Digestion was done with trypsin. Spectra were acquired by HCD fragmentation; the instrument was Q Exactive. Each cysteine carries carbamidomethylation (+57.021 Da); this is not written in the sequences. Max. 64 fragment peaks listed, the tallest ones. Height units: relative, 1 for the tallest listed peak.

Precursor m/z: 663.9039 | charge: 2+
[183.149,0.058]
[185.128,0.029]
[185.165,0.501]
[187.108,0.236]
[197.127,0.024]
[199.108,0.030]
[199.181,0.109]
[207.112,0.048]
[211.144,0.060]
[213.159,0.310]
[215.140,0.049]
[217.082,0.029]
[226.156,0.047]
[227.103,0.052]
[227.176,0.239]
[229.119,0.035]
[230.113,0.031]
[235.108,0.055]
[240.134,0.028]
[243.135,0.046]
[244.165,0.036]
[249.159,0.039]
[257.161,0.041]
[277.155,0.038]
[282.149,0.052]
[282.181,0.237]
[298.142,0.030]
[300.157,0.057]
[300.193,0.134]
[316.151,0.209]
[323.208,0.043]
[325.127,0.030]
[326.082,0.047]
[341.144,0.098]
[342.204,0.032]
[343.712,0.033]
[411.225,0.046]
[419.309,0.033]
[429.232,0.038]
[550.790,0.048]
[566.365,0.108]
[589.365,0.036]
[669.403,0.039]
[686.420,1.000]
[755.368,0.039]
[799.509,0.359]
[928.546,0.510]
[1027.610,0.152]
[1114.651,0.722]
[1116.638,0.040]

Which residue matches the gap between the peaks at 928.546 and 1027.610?
The separation is 99.064, consistent with valine (V) at residue mass 99.068.

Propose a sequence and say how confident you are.
LVSVELPTTIVR
Certainty: 99%
Competing matches: none

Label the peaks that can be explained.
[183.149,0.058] int LP-28
[185.128,0.029] n/a
[185.165,0.501] a2
[187.108,0.236] int VS
[197.127,0.024] int TI-18
[199.108,0.030] int PT
[199.181,0.109] n/a
[207.112,0.048] n/a
[211.144,0.060] int LP
[213.159,0.310] b2
[215.140,0.049] int TI
[217.082,0.029] n/a
[226.156,0.047] n/a
[227.103,0.052] n/a
[227.176,0.239] n/a
[229.119,0.035] int VE
[230.113,0.031] n/a
[235.108,0.055] n/a
[240.134,0.028] n/a
[243.135,0.046] int EL
[244.165,0.036] n/a
[249.159,0.039] n/a
[257.161,0.041] y2-17
[277.155,0.038] n/a
[282.149,0.052] n/a
[282.181,0.237] b3-18
[298.142,0.030] int SVE-18
[300.157,0.057] int PTT
[300.193,0.134] b3
[316.151,0.209] int SVE
[323.208,0.043] n/a
[325.127,0.030] n/a
[326.082,0.047] n/a
[341.144,0.098] n/a
[342.204,0.032] int VEL
[343.712,0.033] y6^2
[411.225,0.046] n/a
[419.309,0.033] n/a
[429.232,0.038] int SVEL
[550.790,0.048] n/a
[566.365,0.108] n/a
[589.365,0.036] y5
[669.403,0.039] y6-17
[686.420,1.000] y6
[755.368,0.039] n/a
[799.509,0.359] y7
[928.546,0.510] y8
[1027.610,0.152] y9
[1114.651,0.722] y10
[1116.638,0.040] n/a

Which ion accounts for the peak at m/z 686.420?
Ion: y6. m/z: 686.420. Corresponds to the last 6 residues (PTTIVR), charge 1+.

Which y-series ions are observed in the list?
y5, y6, y7, y8, y9 and y10.